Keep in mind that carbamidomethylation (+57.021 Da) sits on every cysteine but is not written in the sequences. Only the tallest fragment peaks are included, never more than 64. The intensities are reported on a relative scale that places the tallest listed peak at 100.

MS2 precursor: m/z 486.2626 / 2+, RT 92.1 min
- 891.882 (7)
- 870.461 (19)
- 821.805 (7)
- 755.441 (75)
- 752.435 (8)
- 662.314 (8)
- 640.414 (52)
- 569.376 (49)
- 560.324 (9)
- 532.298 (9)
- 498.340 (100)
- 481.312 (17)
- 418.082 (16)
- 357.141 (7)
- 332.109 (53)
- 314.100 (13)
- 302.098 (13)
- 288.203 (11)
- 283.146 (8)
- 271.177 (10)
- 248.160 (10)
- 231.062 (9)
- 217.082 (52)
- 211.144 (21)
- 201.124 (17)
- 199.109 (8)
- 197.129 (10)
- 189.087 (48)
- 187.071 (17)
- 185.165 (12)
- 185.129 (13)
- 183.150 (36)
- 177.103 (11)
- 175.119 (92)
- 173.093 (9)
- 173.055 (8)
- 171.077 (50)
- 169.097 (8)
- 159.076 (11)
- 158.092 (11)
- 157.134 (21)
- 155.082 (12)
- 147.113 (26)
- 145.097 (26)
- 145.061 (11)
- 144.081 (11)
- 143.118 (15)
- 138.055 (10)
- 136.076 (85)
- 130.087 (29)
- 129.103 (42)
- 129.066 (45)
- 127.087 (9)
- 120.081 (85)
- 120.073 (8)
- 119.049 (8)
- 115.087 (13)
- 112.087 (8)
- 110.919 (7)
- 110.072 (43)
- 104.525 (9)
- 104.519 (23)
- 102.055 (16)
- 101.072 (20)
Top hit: TDDAAPLLR
Match probability: 99%
Molecular formula: C41H70N12O15
Calculated mass: 970.5084 Da
Intensity explained: 41%
Bond coverage: 7 of 8
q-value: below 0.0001
Species: Bordetella bronchiseptica
Observed mass: 970.511 Da
Fragment ions:
- 891.882 (7) ?
- 870.461 (19) y8
- 821.805 (7) ?
- 755.441 (75) y7
- 752.435 (8) ?
- 662.314 (8) ?
- 640.414 (52) y6
- 569.376 (49) y5
- 560.324 (9) ?
- 532.298 (9) ?
- 498.340 (100) y4
- 481.312 (17) y4-17
- 418.082 (16) ?
- 357.141 (7) ?
- 332.109 (53) b3
- 314.100 (13) b3-18
- 302.098 (13) int(DDA)
- 288.203 (11) y2
- 283.146 (8) ?
- 271.177 (10) y2-17
- 248.160 (10) ?
- 231.062 (9) ?
- 217.082 (52) b2
- 211.144 (21) ?
- 201.124 (17) ?
- 199.109 (8) ?
- 197.129 (10) ?
- 189.087 (48) a2
- 187.071 (17) ?
- 185.165 (12) ?
- 185.129 (13) ?
- 183.150 (36) ?
- 177.103 (11) ?
- 175.119 (92) y1
- 173.093 (9) ?
- 173.055 (8) ?
- 171.077 (50) ?
- 169.097 (8) ?
- 159.076 (11) ?
- 158.092 (11) y1-17
- 157.134 (21) ?
- 155.082 (12) ?
- 147.113 (26) ?
- 145.097 (26) ?
- 145.061 (11) ?
- 144.081 (11) ?
- 143.118 (15) ?
- 138.055 (10) ?
- 136.076 (85) ?
- 130.087 (29) ?
- 129.103 (42) ?
- 129.066 (45) ?
- 127.087 (9) ?
- 120.081 (85) ?
- 120.073 (8) ?
- 119.049 (8) ?
- 115.087 (13) ?
- 112.087 (8) imm(R-17)
- 110.919 (7) ?
- 110.072 (43) ?
- 104.525 (9) ?
- 104.519 (23) ?
- 102.055 (16) ?
- 101.072 (20) ?

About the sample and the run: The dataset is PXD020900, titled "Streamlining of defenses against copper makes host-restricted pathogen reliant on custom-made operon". Biological source: Bordetella bronchiseptica. Conditions of this sample: material: cells; medium: Stainer-Scholte medium. Enzyme used for proteolysis: trypsin. Tandem mass spectra were obtained on Q Exactive.